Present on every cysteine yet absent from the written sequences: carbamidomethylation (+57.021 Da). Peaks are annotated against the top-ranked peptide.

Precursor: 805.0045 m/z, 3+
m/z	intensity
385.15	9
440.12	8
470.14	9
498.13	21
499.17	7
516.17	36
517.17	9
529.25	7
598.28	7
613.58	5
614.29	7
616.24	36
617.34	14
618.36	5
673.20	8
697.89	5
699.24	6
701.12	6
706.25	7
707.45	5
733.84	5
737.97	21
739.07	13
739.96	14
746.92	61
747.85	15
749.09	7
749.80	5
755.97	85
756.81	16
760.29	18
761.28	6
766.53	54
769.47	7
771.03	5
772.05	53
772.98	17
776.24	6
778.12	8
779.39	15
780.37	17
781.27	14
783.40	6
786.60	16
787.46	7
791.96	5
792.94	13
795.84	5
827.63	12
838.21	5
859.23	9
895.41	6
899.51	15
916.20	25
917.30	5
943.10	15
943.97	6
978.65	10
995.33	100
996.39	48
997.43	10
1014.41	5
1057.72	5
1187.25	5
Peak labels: 440.12 b4-H2O, 529.25 b5, 598.28 b6-H2O, 616.24 b6, 617.34 b6+i, 673.20 y5, 760.29 y6, 772.05 p-H3PO4^3, 778.12 b16^2, 827.63 b17^2, 859.23 y7, 899.51 y17^2, 916.20 y8, 943.10 y18^2, 978.65 y19^2, 995.33 b10-NH3, 996.39 b10-NH3+i
Ranking:
- EEQAASPVAEDVGDVGVSS[Phospho]DDEK	70%
- EEQAASPVAEDVGDVGVS[Phospho]SDDEK	30%
These differ only in where the modification sits.
Protein match: Phosphatidate phosphatase LPIN2 (Lpin2, Q99PI5)
Taxon: Mus musculus
Measured neutral mass: 2411.992 Da

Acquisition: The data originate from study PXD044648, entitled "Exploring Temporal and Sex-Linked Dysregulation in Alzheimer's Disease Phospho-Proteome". Source species: Mus musculus. Digestion was done with trypsin. Data were collected with CID fragmentation on LTQ Orbitrap Elite. The fragment scans are low resolution (about ±0.5 m/z).